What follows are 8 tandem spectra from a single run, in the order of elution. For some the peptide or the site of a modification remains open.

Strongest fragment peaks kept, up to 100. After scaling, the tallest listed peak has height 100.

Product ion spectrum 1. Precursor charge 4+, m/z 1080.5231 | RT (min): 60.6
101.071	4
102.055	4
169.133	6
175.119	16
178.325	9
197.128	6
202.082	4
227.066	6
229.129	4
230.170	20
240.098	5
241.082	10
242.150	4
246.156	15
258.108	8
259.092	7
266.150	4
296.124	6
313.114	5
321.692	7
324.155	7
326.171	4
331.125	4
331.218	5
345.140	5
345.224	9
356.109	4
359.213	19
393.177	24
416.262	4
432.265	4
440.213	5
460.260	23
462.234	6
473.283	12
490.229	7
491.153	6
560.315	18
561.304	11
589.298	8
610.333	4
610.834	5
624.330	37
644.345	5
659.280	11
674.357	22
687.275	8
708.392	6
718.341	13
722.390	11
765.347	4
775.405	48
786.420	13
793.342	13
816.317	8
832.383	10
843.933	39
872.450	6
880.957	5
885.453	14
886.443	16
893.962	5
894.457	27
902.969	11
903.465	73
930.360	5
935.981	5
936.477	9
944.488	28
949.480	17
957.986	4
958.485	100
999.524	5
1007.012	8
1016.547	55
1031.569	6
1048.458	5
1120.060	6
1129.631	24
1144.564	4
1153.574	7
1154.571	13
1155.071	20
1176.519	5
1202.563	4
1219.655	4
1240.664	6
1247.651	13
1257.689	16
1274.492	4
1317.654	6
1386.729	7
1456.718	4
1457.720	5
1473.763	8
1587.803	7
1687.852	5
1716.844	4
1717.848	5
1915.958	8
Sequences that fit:
  [TMT6plex]-ETPSC[Methylthio]PK[TMT6plex]PVQDTQPPES[Phospho]PVENSEQLLQTNSGAVAR picked at isotope +1 (0.95)
Elemental formula: C173[13C]8H296N47[15N]2O66PS2
Calculated mass: 4317.0700 Da
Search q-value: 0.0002
Peak annotations: 101.071 [immonium Q], 102.055 [immonium E], 169.133 [internal PV-28], 175.119 [y1], 197.128 [internal PV], 202.082 [internal NS], 229.129 [y2-17], 230.170 [tag ion], 240.098 [internal EQ-18], 242.150 [internal QL], 246.156 [y2], 258.108 [internal EQ], 313.114 [internal ENS-18], 324.155 [internal PPE], 326.171 [internal PVE], 331.125 [internal ENS], 331.218 [a1], 345.140 [internal QDT], 345.224 [y3], 359.213 [b1], 416.262 [y4], 432.265 [a2], 440.213 [internal PVQD], 460.260 [b2], 473.283 [y5], 491.153 [internal PPES[Phospho]], 560.315 [y6], 624.330 [b7^2+], 644.345 [b4], 674.357 [y7], 687.275 [internal PPES[Phospho]PV], 722.390 [b9^2+], 765.347 [a5], 775.405 [y8], 786.420 [b10^2+], 793.342 [b5], 843.933 [b11^2+], 885.453 [y9-18], 886.443 [y9-17], 894.457 [b12^2+], 903.465 [y9], 949.480 [b13-18^2+], 958.485 [b13^2+], 999.524 [y10-17], 1007.012 [b14^2+], 1016.547 [y10], 1120.060 [b16^2+], 1129.631 [y11], 1154.571 [b17-98^2+], 1155.071 [b17-98^2+ M+1], 1219.655 [a7], 1240.664 [y12-17], 1247.651 [b7], 1257.689 [y12], 1386.729 [y13], 1473.763 [y14], 1587.803 [y15], 1716.844 [y16], 1717.848 [y16 M+1], 1915.958 [b13]

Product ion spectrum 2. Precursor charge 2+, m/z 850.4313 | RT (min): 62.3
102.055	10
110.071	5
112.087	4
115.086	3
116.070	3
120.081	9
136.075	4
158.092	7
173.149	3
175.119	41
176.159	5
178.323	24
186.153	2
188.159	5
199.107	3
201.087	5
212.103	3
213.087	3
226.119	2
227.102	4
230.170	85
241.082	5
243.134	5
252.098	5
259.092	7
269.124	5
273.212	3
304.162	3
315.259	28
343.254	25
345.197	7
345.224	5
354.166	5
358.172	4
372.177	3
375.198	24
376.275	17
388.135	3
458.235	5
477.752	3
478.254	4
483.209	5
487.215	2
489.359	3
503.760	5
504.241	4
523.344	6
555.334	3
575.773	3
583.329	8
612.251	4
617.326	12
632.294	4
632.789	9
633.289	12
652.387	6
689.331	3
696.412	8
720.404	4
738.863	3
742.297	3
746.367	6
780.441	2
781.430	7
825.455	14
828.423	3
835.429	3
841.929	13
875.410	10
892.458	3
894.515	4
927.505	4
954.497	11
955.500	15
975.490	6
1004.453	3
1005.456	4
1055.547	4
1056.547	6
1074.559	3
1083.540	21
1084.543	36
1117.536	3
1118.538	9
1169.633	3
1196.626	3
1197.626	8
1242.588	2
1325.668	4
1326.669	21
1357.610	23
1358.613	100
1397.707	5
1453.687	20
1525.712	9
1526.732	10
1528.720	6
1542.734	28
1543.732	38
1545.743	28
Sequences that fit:
  [TMT6plex]-IE[Dehydrated]ELEEEIEAER (0.30)
  [TMT6plex]-IEE[Dehydrated]LEEEIEAER (0.30)
  [TMT6plex]-IE[Dehydrated]ELEEELEAER (0.30)
Peak annotations, assuming the first: 102.055 [immonium E], 112.087 [immonium R-17], 158.092 [y1-17], 175.119 [y1], 230.170 [tag ion], 304.162 [y2], 315.259 [a1], 343.254 [b1], 354.166 [internal E[Dehydrated]EL], 358.172 [y3-17], 372.177 [internal ELE], 375.198 [y3], 388.135 [internal EEE], 483.209 [internal E[Dehydrated]ELE], 487.215 [y4-17], 504.241 [y4], 555.334 [a3], 583.329 [b3], 617.326 [y5], 696.412 [b4], 746.367 [y6], 825.455 [b5], 875.410 [y7], 954.497 [b6], 1004.453 [y8], 1055.547 [a7], 1083.540 [b7], 1117.536 [y9], 1196.626 [b8], 1325.668 [b9], 1357.610 [y11]

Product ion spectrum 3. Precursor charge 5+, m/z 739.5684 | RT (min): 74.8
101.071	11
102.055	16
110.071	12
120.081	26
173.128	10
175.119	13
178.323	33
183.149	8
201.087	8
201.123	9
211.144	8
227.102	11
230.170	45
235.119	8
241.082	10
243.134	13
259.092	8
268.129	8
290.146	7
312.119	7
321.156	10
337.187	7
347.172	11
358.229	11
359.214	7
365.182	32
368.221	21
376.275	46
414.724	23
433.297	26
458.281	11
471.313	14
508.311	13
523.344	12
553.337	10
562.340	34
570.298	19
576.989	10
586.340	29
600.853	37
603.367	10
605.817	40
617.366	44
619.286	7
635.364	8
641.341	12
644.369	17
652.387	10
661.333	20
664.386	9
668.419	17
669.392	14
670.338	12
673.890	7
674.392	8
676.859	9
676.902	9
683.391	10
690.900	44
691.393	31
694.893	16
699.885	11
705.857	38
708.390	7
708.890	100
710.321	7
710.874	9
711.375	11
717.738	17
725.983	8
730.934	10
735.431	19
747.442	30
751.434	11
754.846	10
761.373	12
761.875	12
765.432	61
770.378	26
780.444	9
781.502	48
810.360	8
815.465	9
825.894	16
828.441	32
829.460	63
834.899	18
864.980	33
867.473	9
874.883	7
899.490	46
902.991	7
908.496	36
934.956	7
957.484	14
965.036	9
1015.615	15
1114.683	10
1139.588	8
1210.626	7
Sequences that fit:
  [TMT6plex]-QIEQEK[TMT6plex]SELQAALEEAEAS[Phospho]LEHEEGK[TMT6plex] picked at isotope +1 (0.40)
  [TMT6plex]-QIEQEK[TMT6plex]SELQ[Deamidated]AALEEAEAS[Phospho]LEHEEGK[TMT6plex] (0.35)
  [TMT6plex]-QIEQ[Deamidated]EK[TMT6plex]SELQAALEEAEAS[Phospho]LEHEEGK[TMT6plex] (0.20)
Deamidation and a 13C precursor both add about 1 Da.
Peak annotations, assuming the first: 101.071 [immonium Q], 102.055 [immonium E], 110.071 [immonium H], 230.170 [tag ion], 337.187 [y4-18^2+], 358.229 [b1], 376.275 [y1], 414.724 [y5^2+], 433.297 [y2], 471.313 [b2], 562.340 [y3], 570.298 [y8-98^2+], 605.817 [y9-98^2+], 619.286 [y8^2+], 670.338 [y10-98^2+], 705.857 [y11-98^2+], 710.321 [y10-18^2+], 754.846 [y11^2+], 770.378 [y12-98^2+], 810.360 [y12-18^2+], 828.441 [y5], 834.899 [y13-98^2+], 874.883 [y13-18^2+], 957.484 [y6], 1139.588 [y8-98], 1210.626 [y9-98]

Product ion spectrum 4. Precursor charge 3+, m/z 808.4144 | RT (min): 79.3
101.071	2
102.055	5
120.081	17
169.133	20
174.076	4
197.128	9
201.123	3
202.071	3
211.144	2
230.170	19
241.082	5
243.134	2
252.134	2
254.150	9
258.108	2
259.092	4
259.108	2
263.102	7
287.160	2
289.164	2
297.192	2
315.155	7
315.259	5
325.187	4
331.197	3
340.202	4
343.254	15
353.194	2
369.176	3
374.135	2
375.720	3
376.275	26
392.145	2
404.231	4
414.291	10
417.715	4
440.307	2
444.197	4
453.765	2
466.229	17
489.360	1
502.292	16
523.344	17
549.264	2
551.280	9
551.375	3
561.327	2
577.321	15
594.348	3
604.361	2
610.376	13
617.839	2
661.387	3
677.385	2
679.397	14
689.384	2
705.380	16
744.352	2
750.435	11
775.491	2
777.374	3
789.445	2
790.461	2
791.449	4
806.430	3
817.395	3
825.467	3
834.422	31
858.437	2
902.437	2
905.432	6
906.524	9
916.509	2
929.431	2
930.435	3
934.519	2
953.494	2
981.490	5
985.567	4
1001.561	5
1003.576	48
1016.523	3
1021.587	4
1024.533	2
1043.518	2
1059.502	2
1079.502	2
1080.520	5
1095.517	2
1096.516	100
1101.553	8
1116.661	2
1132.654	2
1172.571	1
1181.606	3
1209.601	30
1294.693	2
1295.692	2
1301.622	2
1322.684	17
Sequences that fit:
  [TMT6plex]-LAM[Oxidation]QEFMILPVGAS[Phospho]SFK[TMT6plex] (0.95)
Elemental formula: C102[13C]8H178N21[15N]2O31PS2
Calculated mass: 2422.2447 Da
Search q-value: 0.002
Peak annotations: 101.071 [immonium Q], 102.055 [immonium E], 120.081 [immonium F], 169.133 [internal PV-28], 197.128 [internal PV], 211.144 [internal LP], 230.170 [tag ion], 254.150 [internal PVG], 258.108 [internal QE], 315.259 [a1], 325.187 [internal PVGA], 340.202 [y4-98^2+], 343.254 [b1], 375.720 [y5-98^2+], 376.275 [y1], 404.231 [y6-98^2+], 414.291 [b2], 453.765 [y7-98^2+], 502.292 [y8-98^2+], 523.344 [y2], 551.280 [y8^2+], 561.327 [b3], 610.376 [y3], 661.387 [a4], 679.397 [y4-98], 689.384 [b4], 750.435 [y5-98], 777.374 [y4], 905.432 [y6], 906.524 [y7-98], 1003.576 [y8-98], 1079.502 [b7-17], 1101.553 [y8], 1116.661 [y9-98]

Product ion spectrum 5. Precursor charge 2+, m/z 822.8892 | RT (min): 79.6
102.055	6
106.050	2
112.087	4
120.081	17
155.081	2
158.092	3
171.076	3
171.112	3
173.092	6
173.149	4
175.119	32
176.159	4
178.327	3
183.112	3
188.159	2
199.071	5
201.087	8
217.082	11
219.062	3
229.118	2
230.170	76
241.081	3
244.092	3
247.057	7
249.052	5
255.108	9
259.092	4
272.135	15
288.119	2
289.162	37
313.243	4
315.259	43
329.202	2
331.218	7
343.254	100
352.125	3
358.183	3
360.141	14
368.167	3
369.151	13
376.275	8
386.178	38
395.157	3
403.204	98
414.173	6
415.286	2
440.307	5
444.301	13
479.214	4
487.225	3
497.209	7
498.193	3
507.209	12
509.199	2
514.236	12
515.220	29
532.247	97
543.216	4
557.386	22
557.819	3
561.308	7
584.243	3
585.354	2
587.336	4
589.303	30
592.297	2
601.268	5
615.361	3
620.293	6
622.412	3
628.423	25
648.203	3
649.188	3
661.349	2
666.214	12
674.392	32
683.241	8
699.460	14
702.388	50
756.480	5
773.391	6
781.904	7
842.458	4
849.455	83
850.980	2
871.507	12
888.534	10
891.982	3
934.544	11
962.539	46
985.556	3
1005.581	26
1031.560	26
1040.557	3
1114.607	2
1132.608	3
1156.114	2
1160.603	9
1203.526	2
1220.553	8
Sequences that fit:
  [TMT6plex]-LPC[Methylthio]IFIC[Methylthio]ENNR picked at isotope +2 (0.99)
Elemental formula: C67[13C]4H116N17[15N]O18S4
Calculated mass: 1641.7702 Da
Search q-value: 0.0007
Peak annotations: 102.055 [immonium E], 112.087 [immonium R-17], 120.081 [immonium F], 158.092 [y1-17], 175.119 [y1], 219.062 [internal PC[Methylthio]-28], 230.170 [tag ion], 244.092 [internal EN], 247.057 [internal PC[Methylthio]], 272.135 [y2-17], 289.162 [y2], 315.259 [a1], 343.254 [b1], 360.141 [internal PC[Methylthio]I], 386.178 [y3-17], 403.204 [y3], 440.307 [b2], 507.209 [internal PC[Methylthio]IF], 514.236 [y4-18], 515.220 [y4-17], 532.247 [y4], 561.308 [a3], 589.303 [b3], 620.293 [internal PC[Methylthio]IFI], 674.392 [a4], 702.388 [b4], 849.455 [b5], 934.544 [a6], 962.539 [b6]

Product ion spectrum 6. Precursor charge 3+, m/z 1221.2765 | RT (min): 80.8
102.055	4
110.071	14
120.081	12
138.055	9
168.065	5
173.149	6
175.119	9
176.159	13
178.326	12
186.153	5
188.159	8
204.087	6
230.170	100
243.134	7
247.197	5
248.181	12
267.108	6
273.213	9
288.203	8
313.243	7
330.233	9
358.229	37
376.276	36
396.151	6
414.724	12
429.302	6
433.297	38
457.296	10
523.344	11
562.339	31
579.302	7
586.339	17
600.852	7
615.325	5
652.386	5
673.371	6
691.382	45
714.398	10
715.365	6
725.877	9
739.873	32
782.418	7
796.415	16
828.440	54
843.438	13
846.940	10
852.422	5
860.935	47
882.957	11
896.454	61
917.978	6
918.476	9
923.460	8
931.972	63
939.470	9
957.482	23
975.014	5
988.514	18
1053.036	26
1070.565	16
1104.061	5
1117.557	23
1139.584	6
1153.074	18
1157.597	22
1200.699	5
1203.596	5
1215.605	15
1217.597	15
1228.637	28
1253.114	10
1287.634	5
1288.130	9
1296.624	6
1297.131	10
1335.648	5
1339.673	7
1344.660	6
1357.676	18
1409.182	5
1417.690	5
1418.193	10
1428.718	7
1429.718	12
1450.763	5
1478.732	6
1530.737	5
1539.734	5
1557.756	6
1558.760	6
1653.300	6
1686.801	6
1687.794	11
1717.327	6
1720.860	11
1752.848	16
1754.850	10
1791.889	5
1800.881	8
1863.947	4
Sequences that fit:
  [TMT6plex]-QVEQEK[TMT6plex]C[Methylthio]ELQ[Deamidated]AALEEAEASLEHEEGK[TMT6plex] (0.50)
  [TMT6plex]-QVEQEK[TMT6plex]C[Methylthio]EIQ[Deamidated]AALEEAEASLEHEEGK[TMT6plex] (0.50)
Leucine and isoleucine cannot be told apart here.
Peak annotations, assuming the first: 102.055 [immonium E], 110.071 [immonium H], 230.170 [tag ion], 243.134 [internal EL], 267.108 [internal EH], 330.233 [a1], 358.229 [b1], 376.276 [y1], 396.151 [internal EHE], 414.724 [y5^2+], 429.302 [a2], 433.297 [y2], 457.296 [b2], 562.339 [y3], 579.302 [y8^2+], 586.339 [b3], 600.852 [b6^2+], 673.371 [y4-18], 691.382 [y4], 714.398 [b4], 739.873 [b8^2+], 796.415 [b9^2+], 828.440 [y5], 843.438 [b5], 852.422 [b10-17^2+], 860.935 [b10^2+], 896.454 [b11^2+], 923.460 [b12-17^2+], 931.972 [b12^2+], 939.470 [y6-18], 957.482 [y6], 988.514 [b13^2+], 1053.036 [b14^2+], 1070.565 [y7], 1117.557 [b15^2+], 1139.584 [y8-18], 1153.074 [b16^2+], 1157.597 [y8], 1200.699 [b6], 1215.605 [parent-17^3+], 1217.597 [b17^2+], 1228.637 [y9], 1253.114 [b18^2+], 1287.634 [b19-18^2+], 1288.130 [b19-18^2+ M+1], 1296.624 [b19^2+], 1297.131 [b19^2+ M+1], 1339.673 [y10-18], 1344.660 [b20-17^2+], 1357.676 [y10], 1409.182 [b21-17^2+], 1417.690 [b21^2+], 1418.193 [b21^2+ M+1], 1428.718 [y11], 1478.732 [b8], 1539.734 [y12-18], 1557.756 [y12], 1558.760 [y12 M+1], 1686.801 [y13], 1687.794 [y13 M+1], 1720.860 [b10], 1791.889 [b11]

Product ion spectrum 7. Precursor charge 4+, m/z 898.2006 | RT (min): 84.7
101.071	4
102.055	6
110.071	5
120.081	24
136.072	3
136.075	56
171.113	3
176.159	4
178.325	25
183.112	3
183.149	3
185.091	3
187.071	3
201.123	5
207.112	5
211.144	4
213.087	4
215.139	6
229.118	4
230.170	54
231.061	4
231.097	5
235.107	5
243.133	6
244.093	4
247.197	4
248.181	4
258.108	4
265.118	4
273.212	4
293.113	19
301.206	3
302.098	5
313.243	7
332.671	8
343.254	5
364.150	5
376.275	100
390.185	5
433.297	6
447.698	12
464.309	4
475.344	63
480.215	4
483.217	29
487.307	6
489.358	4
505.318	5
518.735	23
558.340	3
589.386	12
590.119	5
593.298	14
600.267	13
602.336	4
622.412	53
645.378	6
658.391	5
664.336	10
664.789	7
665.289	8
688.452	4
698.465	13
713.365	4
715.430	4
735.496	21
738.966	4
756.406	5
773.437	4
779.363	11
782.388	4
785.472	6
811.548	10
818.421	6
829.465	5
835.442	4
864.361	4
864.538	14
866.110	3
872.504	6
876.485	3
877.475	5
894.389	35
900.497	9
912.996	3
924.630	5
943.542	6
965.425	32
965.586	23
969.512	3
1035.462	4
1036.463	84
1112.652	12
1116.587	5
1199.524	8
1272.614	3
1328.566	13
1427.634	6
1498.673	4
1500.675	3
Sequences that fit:
  [TMT6plex]-C[Methylthio]TLADDAAYEVAVQDEK[TMT6plex]C[Methylthio]FTELFVK[TMT6plex] picked at isotope +2 (0.95)
Elemental formula: C150[13C]12H254N31[15N]3O48S4
Calculated mass: 3586.7676 Da
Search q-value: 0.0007
Peak annotations: 101.071 [immonium Q], 102.055 [immonium E], 120.081 [immonium F], 136.075 [immonium Y], 171.113 [internal VA], 187.071 [internal AD], 201.123 [internal EV-28], 207.112 [internal AY-28], 213.087 [internal TE-18], 215.139 [internal TL], 229.118 [internal EV], 230.170 [tag ion], 231.061 [internal DD], 231.097 [internal TE], 235.107 [internal AY], 243.133 [internal EL], 244.093 [internal QD], 258.108 [internal DAA], 265.118 [internal YE-28], 293.113 [internal YE], 302.098 [internal ADD], 364.150 [internal AYE], 376.275 [y1], 475.344 [y2], 480.215 [b2], 487.307 [internal EK[TMT6plex]], 593.298 [b3], 602.336 [internal DEK[TMT6plex]], 622.412 [y3], 664.336 [b4], 735.496 [y4], 779.363 [b5], 864.538 [y5], 894.389 [b6], 965.425 [b7], 965.586 [y6], 1036.463 [b8], 1112.652 [y7], 1199.524 [b9], 1328.566 [b10], 1427.634 [b11], 1498.673 [b12]

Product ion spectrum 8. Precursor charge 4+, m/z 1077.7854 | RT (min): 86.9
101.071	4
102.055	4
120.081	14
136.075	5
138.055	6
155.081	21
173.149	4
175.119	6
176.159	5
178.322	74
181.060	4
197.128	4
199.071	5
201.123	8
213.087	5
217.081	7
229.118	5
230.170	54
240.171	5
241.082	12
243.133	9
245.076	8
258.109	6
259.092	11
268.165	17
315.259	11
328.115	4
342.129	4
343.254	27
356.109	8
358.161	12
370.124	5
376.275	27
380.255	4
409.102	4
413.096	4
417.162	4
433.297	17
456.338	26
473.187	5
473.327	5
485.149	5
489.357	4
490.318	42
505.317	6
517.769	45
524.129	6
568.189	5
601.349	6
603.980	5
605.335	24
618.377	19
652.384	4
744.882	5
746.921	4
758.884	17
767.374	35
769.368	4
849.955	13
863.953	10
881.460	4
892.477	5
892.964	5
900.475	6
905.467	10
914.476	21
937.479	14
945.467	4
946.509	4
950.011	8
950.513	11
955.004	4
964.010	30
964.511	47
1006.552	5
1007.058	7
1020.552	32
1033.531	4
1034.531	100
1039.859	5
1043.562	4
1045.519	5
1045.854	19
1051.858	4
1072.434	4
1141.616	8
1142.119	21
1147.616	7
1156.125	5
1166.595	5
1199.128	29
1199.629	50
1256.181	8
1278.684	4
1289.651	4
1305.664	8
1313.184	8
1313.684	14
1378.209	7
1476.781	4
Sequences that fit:
  [TMT6plex]-ILC[Methylthio]PGGEGFRPNPITVILEDIDEC[Methylthio]QELPGLC[Methylthio]QGGK[TMT6plex] picked at isotope +1 (0.95)
Elemental formula: C180[13C]8H306N44[15N]2O56S6
Calculated mass: 4306.1044 Da
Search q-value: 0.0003
Peak annotations: 101.071 [immonium Q], 102.055 [immonium E], 120.081 [immonium F], 155.081 [internal PG], 201.123 [internal TV], 217.081 [internal ED-28], 229.118 [internal DI], 230.170 [tag ion], 243.133 [internal LE], 245.076 [internal ED], 258.109 [internal QE], 268.165 [internal LPG], 315.259 [a1], 343.254 [b1], 358.161 [internal LED], 376.275 [y1], 417.162 [internal LC[Methylthio]PG], 433.297 [y2], 456.338 [b2], 473.187 [internal EDID], 490.318 [y3], 517.769 [y8^2+], 601.349 [y4-17], 605.335 [b3], 618.377 [y4], 758.884 [b12^2+], 767.374 [y5], 863.953 [b14^2+], 905.467 [b15-18^2+], 914.476 [b15^2+], 937.479 [y7], 945.467 [b7], 955.004 [b16-18^2+], 964.010 [b16^2+], 964.511 [b16^2+ M+1], 1020.552 [b17^2+], 1034.531 [y8], 1141.616 [b19^2+], 1142.119 [b19^2+ M+1], 1147.616 [y9], 1199.128 [b20^2+], 1199.629 [b20^2+ M+1], 1305.664 [b10], 1313.184 [b22^2+], 1313.684 [b22^2+ M+1]

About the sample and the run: The sample comes from Mus musculus. The study asks how the natural compound Corylin delays aging in mice, using proteome, phosphoproteome and lysine acetylome profiling of quadriceps, kidney and liver from male and female mice. Young, aged, and aged Corylin-treated mice are compared, with samples multiplexed by TMT 10-plex labeling alongside a pooled reference channel. These runs are the phosphoproteome part. The sample: strain: C57BL/6J; material: quadriceps muscle; extract: TiO2 phosphopeptide enrichment (acetyl-lysine flow-through); sex: female; mixed groups: young, aged, aged + Corylin, pooled reference. The peptides result from digestion with trypsin. Which instrument? Orbitrap Fusion Lumos.